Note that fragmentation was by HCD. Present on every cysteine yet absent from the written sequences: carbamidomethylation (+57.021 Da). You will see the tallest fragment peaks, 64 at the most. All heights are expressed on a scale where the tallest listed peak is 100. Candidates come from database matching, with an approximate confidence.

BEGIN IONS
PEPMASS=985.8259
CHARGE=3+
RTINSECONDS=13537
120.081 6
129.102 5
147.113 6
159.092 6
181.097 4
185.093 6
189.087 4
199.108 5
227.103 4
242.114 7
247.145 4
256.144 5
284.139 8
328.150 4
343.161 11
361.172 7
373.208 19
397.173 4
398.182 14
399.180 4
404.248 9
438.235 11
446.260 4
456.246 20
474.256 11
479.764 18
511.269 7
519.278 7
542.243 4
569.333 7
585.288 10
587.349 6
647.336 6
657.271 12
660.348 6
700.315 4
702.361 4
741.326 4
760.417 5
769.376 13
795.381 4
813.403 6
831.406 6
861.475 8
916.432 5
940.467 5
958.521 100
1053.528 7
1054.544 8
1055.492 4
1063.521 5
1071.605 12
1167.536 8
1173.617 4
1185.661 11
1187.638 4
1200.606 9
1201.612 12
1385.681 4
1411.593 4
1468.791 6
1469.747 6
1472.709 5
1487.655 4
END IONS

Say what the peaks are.
129.10: y1-H2O+ | 147.11: y1+ | 159.09: imm(W) | 181.10: internal PT-H2O | 189.09: b2+ | 199.11: internal PT | 227.10: internal EP | 242.11: b3-H2O+ | 256.14: internal PW-CO | 284.14: internal PW | 328.15: internal EPT | 343.16: b4-H2O+ | 361.17: b4+ | 398.18: internal PWN | 404.25: y4+ | 446.26: a5+ | 456.25: b5-H2O+ | 474.26: b5+ | 479.76: y9++ | 511.27: internal PWNL | 519.28: y5+ | 542.24: internal PTEVD | 569.33: b6-H2O+ | 587.35: b6+ | 647.34: y6+ | 657.27: internal PTEVDD | 702.36: b7+ | 760.42: y7+ | 813.40: b8-H2O+ | 831.41: b8+ | 861.48: y8+ | 958.52: y9+ | 1071.61: y10+ | 1185.66: y11+ | 1468.79: y13+ | 1487.66: b14+

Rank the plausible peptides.
STATLIDEPTEVDDPWNLPTLQDSGIK - 0.99

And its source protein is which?
Sodium-dependent phosphate transport protein 2B (SLC34A2, O95436), residues 55 to 81.

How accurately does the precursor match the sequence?
Taking 985.8205 as the calculated m/z, the error equals +5.5 ppm.

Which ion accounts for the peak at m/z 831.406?
It is b8+ at m/z 831.406: the first 8 residues (STATLIDE), charge 1+.

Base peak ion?
m/z 958.521: y9+, the last 9 residues (PTLQDSGIK), charge 1+.